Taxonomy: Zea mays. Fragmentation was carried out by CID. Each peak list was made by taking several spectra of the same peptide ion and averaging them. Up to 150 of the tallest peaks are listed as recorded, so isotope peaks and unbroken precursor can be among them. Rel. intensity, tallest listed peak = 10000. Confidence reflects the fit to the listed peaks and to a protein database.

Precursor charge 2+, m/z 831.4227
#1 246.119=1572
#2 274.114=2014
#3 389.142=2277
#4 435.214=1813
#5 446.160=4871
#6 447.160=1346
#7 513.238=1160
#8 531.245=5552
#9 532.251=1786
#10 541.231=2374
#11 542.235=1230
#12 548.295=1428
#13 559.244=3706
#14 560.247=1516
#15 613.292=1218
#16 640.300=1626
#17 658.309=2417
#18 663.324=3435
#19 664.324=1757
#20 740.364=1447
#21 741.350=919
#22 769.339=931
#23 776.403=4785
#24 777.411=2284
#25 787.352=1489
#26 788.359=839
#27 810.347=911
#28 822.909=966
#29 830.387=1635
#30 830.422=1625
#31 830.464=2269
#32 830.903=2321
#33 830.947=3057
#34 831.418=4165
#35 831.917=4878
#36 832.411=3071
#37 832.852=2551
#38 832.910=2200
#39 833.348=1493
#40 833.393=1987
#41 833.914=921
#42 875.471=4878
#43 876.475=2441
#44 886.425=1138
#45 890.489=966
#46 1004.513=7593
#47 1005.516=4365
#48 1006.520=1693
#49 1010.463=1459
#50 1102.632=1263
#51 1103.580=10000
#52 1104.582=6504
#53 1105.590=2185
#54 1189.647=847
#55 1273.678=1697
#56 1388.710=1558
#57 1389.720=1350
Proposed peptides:
1. SWDGIVEVIDLSSNK - 0.99
Modifications: none
Monoisotopic mass: 1660.8308 Da
Bonds covered: 10 of 14
Stretches of unproven order: S1-W2, S12-K15
Fragment annotation: y10 1103.580, y9 1004.513, y10+i 1104.582, a5 531.245, prec(2+)+i 831.917, y8 875.471, b4 446.160, y7 776.403, y9+i 1005.516, prec(2+) 831.418, b5 559.244, y6 663.324, prec(2+)+2i 832.411, y8+i 876.475, b6 658.309, b5-H2O 541.231, y7+i 777.411, b3 389.142, prec(2+)+3i 832.910, y10+2i 1105.590, b2 274.114, y4 435.214, a5+i 532.251, y6+i 664.324, y12 1273.678, y9+2i 1006.520, b6-H2O 640.300, a2 246.119, y13 1388.710, b5+i 560.247, b7 787.352, y5 548.295, y13+i 1389.720, b4+i 447.160, b5-H2O+i 542.235, b8 886.425, b7-H2O 769.339, b7+i 788.359